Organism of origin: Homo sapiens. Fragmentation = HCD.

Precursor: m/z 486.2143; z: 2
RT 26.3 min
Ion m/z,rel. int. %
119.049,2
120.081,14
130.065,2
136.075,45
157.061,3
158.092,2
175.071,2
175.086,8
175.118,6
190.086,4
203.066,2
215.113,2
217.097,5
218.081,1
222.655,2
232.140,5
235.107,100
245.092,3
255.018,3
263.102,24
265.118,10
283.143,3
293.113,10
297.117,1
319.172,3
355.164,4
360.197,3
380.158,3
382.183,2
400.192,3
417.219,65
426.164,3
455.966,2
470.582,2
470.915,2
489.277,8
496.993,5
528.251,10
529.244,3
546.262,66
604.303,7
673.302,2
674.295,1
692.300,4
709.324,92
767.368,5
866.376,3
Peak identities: 175.118: y1; 232.140: y2; 360.197: y3; 417.219: y4; 546.262: y5; 709.324: y6; 355.164: y6++; 263.102: b2; 426.164: b3; 158.092: y1-NH3; 215.113: y2-NH3; 400.192: y4-NH3; 528.251: y5-H2O; 265.118: y5-NH3++; 692.300: y6-NH3; 245.092: b2-H2O; 235.107: a2; 293.113: YE internal; 120.081: immonium F; 136.075: immonium Y
Putative IDs:
* DFYEGQGR [near certain, 99%]
Chemical formula: C42H58N12O15
Monoisotopic mass: 970.4145 Da
Precursor mass error: -0.4 ppm
Intensity explained: 85%
Backbone bonds with an ion: 6 of 7
Order not fixed by the main ion series: D1-F2